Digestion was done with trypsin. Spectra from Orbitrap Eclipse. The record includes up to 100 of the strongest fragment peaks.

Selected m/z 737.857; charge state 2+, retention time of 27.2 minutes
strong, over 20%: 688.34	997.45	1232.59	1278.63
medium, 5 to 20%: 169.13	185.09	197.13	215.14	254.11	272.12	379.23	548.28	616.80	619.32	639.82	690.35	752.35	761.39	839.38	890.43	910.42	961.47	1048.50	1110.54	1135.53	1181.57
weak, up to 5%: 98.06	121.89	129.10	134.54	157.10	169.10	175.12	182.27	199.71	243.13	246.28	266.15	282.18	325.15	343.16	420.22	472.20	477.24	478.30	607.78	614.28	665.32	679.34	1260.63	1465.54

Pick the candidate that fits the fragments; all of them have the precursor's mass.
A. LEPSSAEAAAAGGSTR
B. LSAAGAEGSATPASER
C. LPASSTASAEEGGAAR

Option A. Count of matched b and y ions: 14 for A, 1 for B and 2 for C.

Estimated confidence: 0.90
Peaks accounted for: 175.12 (y1), 215.14 (a2), 243.13 (b2), 254.11 (PSS-H2O internal), 272.12 (PSS internal), 343.16 (PSSA internal), 420.22 (y4), 472.20 (PSSAE internal), 477.24 (y5), 548.28 (y6), 616.80 (y14^2), 619.32 (y7), 690.35 (y8), 761.39 (y9), 890.43 (y10), 961.47 (y11), 1048.50 (y12), 1135.53 (y13), 1232.59 (y14)
Apparently also in the isolation window: VPPALSASSSASASSR (2+, m/z 737.88): 197.13 (b2), 478.30 (b5), 665.32 (y7), 752.35 (y8), 839.38 (y9), 910.42 (y10), 997.45 (y11), 1110.54 (y12), 1181.57 (y13), 1278.63 (y14)